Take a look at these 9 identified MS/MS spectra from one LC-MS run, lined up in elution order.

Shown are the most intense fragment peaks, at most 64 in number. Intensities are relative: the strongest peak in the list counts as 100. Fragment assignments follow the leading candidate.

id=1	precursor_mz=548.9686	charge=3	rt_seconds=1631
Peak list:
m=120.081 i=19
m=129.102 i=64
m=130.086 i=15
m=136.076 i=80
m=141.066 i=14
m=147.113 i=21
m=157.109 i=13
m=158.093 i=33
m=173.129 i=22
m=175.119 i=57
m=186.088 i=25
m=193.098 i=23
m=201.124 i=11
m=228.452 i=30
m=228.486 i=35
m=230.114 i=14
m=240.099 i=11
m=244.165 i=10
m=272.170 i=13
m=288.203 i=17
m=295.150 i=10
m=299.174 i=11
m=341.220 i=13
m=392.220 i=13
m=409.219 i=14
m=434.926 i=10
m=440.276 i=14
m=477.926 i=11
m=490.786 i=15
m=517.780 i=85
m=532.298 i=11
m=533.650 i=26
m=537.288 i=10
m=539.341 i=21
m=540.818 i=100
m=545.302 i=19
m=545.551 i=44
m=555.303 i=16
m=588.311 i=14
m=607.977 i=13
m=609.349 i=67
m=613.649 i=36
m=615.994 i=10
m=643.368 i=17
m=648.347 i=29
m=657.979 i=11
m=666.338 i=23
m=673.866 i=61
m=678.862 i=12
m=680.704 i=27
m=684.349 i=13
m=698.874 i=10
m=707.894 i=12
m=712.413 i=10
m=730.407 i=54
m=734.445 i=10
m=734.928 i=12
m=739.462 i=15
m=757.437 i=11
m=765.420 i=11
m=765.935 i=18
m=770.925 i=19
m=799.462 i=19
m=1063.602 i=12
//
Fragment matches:
m/z 175.119: y1
m/z 272.170: y2
m/z 540.818: y9^2+
m/z 609.349: y10^2+
m/z 673.866: y11^2+
m/z 730.407: y12^2+
m/z 765.935: y13^2+
m/z 186.088: b2
m/z 299.174: b3
m/z 157.109: y1-H2O
m/z 1063.602: y9-NH3
m/z 532.298: y9-NH3^2+
m/z 678.862: b12-NH3^2+
m/z 158.093: a2
Sequences that fit: {"NAIEHPVRTNQIPR": 0.99}
Formula: C70H117N25O21 | Precursor mass error: -1.0 ppm | Source protein: Transmembrane 9 superfamily member 2 (TM9SF2, Q99805)

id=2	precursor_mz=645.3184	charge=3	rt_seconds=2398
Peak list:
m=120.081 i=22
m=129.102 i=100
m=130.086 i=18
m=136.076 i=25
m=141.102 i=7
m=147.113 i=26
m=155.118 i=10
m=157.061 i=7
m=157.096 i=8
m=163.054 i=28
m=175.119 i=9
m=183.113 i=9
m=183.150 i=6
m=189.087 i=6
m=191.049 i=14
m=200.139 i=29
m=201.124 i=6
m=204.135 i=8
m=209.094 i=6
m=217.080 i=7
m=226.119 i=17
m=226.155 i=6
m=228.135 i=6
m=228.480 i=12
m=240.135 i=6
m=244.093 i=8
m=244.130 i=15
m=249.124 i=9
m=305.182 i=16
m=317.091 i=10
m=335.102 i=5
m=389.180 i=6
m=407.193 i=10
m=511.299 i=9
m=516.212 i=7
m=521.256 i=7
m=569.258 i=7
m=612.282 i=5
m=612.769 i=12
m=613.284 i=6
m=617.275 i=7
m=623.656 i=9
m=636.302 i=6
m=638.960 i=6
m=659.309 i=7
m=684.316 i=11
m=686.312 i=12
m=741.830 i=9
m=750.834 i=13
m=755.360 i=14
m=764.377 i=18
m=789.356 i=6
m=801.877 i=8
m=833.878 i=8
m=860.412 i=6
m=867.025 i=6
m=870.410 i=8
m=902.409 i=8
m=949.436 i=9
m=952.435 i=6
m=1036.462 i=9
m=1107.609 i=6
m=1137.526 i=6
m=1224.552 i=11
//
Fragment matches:
m/z 147.113: y1
m/z 204.135: y3^2+
m/z 659.309: y11^2+
m/z 764.377: y13^2+
m/z 244.130: b2
m/z 407.193: b3
m/z 129.102: y1-H2O
m/z 130.086: y1-NH3
m/z 226.119: b2-H2O
m/z 389.180: b3-H2O
m/z 120.081: imm F
m/z 136.076: imm Y
Sequences that fit: {"DKYPLSENHNNNTFLK": 0.90}
Formula: C85H128N24O28 | Precursor mass error: +0.2 ppm | Source protein: Uncharacterized protein KIAA1671 (KIAA1671, Q9BY89)
Another precursor seems to contribute: SCSGVEFSTSGHAYTDTGK/3 at m/z 645.28, with b2 191.049, y3 305.182, b4 335.102, y5 521.256, y6 684.316, y7 755.360, y9 949.436, y10 1036.462, y12 1224.552

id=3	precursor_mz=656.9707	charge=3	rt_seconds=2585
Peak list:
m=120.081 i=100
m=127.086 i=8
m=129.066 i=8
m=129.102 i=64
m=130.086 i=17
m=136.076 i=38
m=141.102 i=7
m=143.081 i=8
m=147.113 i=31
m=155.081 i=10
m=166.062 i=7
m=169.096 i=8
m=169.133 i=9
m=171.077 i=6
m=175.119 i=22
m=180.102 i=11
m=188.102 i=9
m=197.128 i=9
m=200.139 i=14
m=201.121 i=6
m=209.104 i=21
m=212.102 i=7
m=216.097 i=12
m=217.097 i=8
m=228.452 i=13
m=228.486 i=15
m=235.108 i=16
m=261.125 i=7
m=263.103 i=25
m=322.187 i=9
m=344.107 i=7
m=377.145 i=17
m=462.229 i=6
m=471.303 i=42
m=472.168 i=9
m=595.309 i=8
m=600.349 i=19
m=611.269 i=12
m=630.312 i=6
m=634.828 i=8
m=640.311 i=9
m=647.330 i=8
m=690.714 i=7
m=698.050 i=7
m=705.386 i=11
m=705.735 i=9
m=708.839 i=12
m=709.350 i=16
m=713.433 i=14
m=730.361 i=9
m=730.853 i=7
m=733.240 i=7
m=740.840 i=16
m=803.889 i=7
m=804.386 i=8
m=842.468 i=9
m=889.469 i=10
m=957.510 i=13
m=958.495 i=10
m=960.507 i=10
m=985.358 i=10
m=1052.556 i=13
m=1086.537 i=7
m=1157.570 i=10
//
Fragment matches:
m/z 147.113: y1
m/z 471.303: y4
m/z 600.349: y5
m/z 713.433: y6
m/z 842.468: y7
m/z 957.510: y8
m/z 1086.537: y9
m/z 1157.570: y10
m/z 730.361: y13^2+
m/z 803.889: y14^2+
m/z 216.097: b2
m/z 129.102: y1-H2O
m/z 130.086: y1-NH3
m/z 188.102: a2
m/z 120.081: imm F
m/z 804.386: y14^2+ iso1
Sequences that fit: {"NTM[Oxidation]FSSQAEDELEPARK": 0.99}
Formula: C81H129N23O32S | Precursor mass error: +0.4 ppm | Source protein: Protein MCM10 homolog (MCM10, Q7L590)

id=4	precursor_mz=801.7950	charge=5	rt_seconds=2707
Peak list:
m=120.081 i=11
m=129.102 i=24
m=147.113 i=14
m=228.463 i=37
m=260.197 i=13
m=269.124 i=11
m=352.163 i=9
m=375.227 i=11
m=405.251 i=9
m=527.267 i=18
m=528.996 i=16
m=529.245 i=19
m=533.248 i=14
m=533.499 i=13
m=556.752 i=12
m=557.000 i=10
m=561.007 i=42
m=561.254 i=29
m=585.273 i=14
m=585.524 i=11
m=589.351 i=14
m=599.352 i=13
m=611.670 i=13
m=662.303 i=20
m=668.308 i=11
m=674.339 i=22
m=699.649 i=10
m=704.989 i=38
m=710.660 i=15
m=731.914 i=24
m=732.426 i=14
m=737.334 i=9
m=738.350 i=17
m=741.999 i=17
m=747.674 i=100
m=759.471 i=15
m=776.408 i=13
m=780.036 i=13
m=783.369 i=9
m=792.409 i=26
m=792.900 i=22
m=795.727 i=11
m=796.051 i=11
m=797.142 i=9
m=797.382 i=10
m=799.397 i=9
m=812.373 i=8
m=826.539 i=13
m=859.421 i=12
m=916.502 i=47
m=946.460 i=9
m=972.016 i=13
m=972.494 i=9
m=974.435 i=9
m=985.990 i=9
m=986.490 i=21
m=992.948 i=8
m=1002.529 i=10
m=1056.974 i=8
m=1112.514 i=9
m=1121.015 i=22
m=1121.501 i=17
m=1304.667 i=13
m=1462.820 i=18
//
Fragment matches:
m/z 147.113: y1
m/z 260.197: y2
m/z 826.539: y7
m/z 1462.820: y13
m/z 731.914: y13^2+
m/z 916.502: y17^2+
m/z 776.408: y22^3+
m/z 527.267: b5
m/z 674.339: b6
m/z 859.421: b8
m/z 946.460: b9
m/z 129.102: y1-H2O
m/z 972.016: y18-NH3^2+
m/z 269.124: internal PGN
m/z 120.081: imm F
Sequences that fit: {"NRNAAFGQSGGAGSDSNSPGNVQPNSAPSVESHPVLEKLK": 0.90}
Formula: C167H266N54O61 | Precursor mass error: +0.3 ppm | Source protein: YTH domain-containing family protein 1 (YTHDF1, Q9BYJ9)

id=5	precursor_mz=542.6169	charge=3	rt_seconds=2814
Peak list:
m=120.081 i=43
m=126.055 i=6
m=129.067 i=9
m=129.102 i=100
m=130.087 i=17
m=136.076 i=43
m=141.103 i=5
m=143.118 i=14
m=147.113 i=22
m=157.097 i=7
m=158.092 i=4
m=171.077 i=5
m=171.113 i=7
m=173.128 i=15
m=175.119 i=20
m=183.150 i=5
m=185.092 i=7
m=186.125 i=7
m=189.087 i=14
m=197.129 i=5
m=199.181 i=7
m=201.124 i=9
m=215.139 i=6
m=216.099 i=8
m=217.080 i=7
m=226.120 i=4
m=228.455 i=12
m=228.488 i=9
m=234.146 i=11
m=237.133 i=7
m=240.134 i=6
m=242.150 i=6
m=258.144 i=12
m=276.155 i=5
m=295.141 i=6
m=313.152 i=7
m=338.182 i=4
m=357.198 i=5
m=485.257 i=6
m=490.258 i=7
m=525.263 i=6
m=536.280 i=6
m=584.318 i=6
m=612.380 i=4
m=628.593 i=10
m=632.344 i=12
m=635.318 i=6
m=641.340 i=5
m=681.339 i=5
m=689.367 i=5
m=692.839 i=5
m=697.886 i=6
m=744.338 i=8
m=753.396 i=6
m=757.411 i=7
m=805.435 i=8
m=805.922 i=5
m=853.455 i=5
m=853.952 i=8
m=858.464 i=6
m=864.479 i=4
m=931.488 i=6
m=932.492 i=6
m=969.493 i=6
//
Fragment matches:
m/z 147.113: y1
m/z 234.146: y2
m/z 969.493: y8
m/z 485.257: y8^2+
m/z 635.318: y10^2+
m/z 692.839: y11^2+
m/z 129.102: y1-H2O
m/z 130.087: y1-NH3
m/z 864.479: y7-H2O
m/z 136.076: imm Y
Sequences that fit: {"IKDYHSYMLQISK": 0.90}
Formula: C74H116N18O21S | Precursor mass error: +0.3 ppm | Source protein: STAGA complex 65 subunit gamma (SUPT7L, O94864)

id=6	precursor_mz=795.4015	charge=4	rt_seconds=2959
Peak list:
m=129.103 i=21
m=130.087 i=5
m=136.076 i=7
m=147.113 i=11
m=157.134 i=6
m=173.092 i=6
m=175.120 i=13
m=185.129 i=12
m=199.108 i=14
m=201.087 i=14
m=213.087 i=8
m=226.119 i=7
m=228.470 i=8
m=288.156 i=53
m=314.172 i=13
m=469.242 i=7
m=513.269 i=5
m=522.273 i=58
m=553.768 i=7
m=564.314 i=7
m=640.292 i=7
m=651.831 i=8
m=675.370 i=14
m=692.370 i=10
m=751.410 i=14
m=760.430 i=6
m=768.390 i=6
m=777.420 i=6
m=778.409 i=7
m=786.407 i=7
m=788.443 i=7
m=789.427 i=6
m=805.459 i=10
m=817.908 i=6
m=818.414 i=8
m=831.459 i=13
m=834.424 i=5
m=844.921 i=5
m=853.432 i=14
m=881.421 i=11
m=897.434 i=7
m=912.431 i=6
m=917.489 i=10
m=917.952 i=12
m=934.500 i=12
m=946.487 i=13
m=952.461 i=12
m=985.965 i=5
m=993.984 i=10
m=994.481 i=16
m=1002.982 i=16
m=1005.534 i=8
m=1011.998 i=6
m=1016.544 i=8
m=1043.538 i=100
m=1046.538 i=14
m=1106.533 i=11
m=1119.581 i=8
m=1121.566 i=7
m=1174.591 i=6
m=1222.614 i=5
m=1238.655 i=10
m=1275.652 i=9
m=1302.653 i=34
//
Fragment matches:
m/z 147.113: y1
m/z 831.459: y7
m/z 946.487: y8
m/z 1043.538: y9
m/z 522.273: y9^2+
m/z 844.921: y16^2+
m/z 201.087: b2
m/z 314.172: b3
m/z 564.314: b5
m/z 692.370: b6
m/z 805.459: b7
m/z 934.500: b8
m/z 1005.534: b9
m/z 1119.581: b10
m/z 817.908: b15^2+
m/z 853.432: b16^2+
m/z 917.952: b17^2+
m/z 1011.998: b19^2+
m/z 129.103: y1-H2O
m/z 130.087: y1-NH3
m/z 513.269: y9-H2O^2+
m/z 952.461: b18-H2O^2+
m/z 1002.982: b19-H2O^2+
m/z 173.092: a2
m/z 213.087: internal PD
m/z 640.292: internal PDADQL
m/z 818.414: b15^2+ iso1
Sequences that fit: {"AELIHQIEANKDQSGAESTIPDADQLKEK": 0.99}
Formula: C134H220N38O51 | Precursor mass error: -0.7 ppm | Source protein: Centrosomal protein of 290 kDa (CEP290, O15078)
Another precursor seems to contribute: LAETQEEISAEVAAK/2 at m/z 794.91, with b2 185.129, y7 675.370, y9 917.489, y10 1046.538, y11 1174.591, y12 1275.652

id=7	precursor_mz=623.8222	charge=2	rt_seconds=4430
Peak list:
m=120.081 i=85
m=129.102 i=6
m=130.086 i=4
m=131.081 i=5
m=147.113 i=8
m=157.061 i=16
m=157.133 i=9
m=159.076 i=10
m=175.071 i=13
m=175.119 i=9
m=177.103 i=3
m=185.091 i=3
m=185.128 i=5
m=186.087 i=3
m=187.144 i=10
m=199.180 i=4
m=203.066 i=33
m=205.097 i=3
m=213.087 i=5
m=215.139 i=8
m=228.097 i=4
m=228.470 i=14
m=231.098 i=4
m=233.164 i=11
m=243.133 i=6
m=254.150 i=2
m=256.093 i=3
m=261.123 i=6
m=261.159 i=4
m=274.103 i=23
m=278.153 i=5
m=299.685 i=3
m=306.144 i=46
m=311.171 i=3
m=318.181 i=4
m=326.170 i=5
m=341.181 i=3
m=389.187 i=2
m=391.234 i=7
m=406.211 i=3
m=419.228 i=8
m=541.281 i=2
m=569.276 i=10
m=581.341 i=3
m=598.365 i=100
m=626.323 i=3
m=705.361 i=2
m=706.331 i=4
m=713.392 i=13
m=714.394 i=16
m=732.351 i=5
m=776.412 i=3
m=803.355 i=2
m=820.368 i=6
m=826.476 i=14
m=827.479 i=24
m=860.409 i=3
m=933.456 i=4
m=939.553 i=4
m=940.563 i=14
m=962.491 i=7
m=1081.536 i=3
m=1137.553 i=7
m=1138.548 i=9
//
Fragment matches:
m/z 175.119: y1
m/z 705.361: y6
m/z 776.412: y7
m/z 962.491: y8
m/z 186.087: b2
Sequences that fit: {"NAVWALSNLCR": 0.90}
Formula: C54H87N17O15S | Precursor mass error: +0.8 ppm
Another precursor seems to contribute: SDALETLGFLNHYQMK/3 at m/z 622.97, with y1 147.113, b2 203.066, b3 274.103, y2 278.153, y3 406.211, y4 569.276, y5 706.331, y7 933.456, y9 1137.553

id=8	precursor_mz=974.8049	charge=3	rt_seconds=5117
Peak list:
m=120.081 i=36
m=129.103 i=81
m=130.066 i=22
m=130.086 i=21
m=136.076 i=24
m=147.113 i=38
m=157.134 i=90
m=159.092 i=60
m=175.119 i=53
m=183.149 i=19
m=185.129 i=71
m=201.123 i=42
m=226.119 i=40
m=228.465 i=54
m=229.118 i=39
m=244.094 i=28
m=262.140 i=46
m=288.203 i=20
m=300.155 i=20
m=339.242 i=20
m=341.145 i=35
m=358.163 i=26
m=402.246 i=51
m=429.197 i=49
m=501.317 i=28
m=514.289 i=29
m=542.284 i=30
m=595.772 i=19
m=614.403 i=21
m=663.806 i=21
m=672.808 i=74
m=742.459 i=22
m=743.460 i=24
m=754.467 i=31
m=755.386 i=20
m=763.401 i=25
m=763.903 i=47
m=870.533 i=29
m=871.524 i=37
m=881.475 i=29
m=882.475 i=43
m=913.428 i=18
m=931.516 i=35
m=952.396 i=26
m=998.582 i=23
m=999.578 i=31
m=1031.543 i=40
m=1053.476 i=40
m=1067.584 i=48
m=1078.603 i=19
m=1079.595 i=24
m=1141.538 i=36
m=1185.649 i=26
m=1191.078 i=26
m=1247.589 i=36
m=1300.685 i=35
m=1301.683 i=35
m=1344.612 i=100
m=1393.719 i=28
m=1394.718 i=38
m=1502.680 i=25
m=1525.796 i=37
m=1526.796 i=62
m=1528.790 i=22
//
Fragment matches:
m/z 147.113: y1
m/z 262.140: y2
m/z 1053.476: y9
m/z 595.772: y10^2+
m/z 1344.612: y12
m/z 672.808: y12^2+
m/z 1502.680: y14
m/z 1141.538: y20^2+
m/z 1191.078: y21^2+
m/z 185.129: b2
m/z 429.197: b4
m/z 542.284: b5
m/z 1031.543: b9
m/z 129.103: y1-H2O
m/z 130.086: y1-NH3
m/z 663.806: y12-H2O^2+
m/z 157.134: a2
m/z 514.289: a5
m/z 226.119: internal APG
m/z 358.163: internal LED
m/z 120.081: imm F
Sequences that fit: {"ALEDLVDFKELFSAPGHTEESMTIDK": 0.90}
Formula: C129H200N30O45S | Precursor mass error: -2.6 ppm | Source protein: Proliferation marker protein Ki-67 (MKI67, P46013)

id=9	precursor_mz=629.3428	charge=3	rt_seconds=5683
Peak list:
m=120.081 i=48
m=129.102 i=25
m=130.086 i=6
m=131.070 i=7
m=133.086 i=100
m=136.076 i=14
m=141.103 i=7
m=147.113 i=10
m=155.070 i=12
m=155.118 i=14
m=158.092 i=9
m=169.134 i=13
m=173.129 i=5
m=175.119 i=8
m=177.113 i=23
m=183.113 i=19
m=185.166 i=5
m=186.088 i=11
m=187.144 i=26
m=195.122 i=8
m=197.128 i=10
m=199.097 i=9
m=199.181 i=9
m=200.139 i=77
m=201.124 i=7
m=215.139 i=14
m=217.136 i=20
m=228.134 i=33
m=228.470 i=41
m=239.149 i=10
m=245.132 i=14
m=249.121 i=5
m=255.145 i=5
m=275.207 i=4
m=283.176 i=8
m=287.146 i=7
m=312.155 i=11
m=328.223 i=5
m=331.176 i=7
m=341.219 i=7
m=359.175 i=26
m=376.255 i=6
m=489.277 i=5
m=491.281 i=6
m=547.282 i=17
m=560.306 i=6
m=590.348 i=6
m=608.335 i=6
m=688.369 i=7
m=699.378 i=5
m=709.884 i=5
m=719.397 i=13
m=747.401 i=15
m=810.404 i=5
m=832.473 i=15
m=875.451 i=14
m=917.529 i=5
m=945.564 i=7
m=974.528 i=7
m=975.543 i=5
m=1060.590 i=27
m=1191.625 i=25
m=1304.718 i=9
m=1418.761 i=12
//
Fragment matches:
m/z 175.119: y1
m/z 547.282: y5
m/z 747.401: y7
m/z 875.451: y8
m/z 974.528: y9
m/z 186.088: b2
m/z 255.145: y2-NH3
m/z 158.092: a2
m/z 120.081: imm F
Sequences that fit: {"NAGNPVVFIVQSLSSTPR": 0.90}
Formula: C83H136N24O26 | Precursor mass error: +0.4 ppm | Source protein: InaD-like protein (PATJ, Q8NI35)

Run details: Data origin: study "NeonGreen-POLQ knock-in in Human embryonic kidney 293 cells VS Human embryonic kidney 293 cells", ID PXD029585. Biological source: Homo sapiens. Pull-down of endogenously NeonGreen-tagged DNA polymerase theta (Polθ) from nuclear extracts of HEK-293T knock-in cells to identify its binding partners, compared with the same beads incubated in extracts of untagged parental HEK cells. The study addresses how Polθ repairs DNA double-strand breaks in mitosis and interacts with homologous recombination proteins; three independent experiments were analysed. Protein digestion was performed with trypsin. MS instrument: Orbitrap Exploris 480 | fragmentation: HCD.